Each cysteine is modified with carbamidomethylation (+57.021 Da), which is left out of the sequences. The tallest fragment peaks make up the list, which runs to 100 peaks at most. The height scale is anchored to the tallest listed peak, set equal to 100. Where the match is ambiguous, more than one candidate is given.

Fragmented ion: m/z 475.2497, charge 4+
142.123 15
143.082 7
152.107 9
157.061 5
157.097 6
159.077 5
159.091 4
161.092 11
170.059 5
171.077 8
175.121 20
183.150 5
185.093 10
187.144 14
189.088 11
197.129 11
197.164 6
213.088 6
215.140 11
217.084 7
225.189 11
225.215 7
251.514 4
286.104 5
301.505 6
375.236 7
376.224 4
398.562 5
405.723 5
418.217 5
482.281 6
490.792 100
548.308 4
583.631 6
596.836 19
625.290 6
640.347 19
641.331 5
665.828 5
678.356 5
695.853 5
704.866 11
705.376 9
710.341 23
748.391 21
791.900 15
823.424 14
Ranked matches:
1. LTTSSESPDHRNVVTVR: 99%
PTMs: none; Molecular formula: C78H132N26O29; Calculated monoisotopic mass: 1896.9654 Da; Mass error: +2.3 ppm; Intensity explained: 63%; Bonds covered: 10 of 16; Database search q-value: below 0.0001; Taxon: Streptomyces peucetius; Residues the ladder does not order: L1-T2, H10-V14, T15-V16
Ion assignments: 490.79 is y8^2, 748.39 is y13^2, 175.12 is y1, 596.84 is y10^2, 640.35 is y11^2, 791.90 is y14^2, 187.14 is a2, 197.13 is b2-H2O, 704.87 is y12^2, 215.14 is b2, 189.09 is TS internal, 161.09 is TS-CO internal, 185.09 is SP internal, 171.08 is TS-H2O internal, 375.24 is y3, 217.08 is SE internal, 213.09 is PD internal, 157.10 is SP-CO internal, 482.28 is y8-NH3^2, 695.85 is y12-H2O^2, 548.31 is y9^2

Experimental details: Sampled organism(s): Streptomyces peucetius subsp. caesius. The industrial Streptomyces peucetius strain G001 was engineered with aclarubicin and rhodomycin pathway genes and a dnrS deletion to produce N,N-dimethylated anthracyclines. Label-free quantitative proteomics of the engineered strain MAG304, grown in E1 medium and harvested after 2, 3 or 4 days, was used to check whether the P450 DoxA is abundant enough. Enzyme: trypsin. Instrument and fragmentation method: Q Exactive HF, HCD.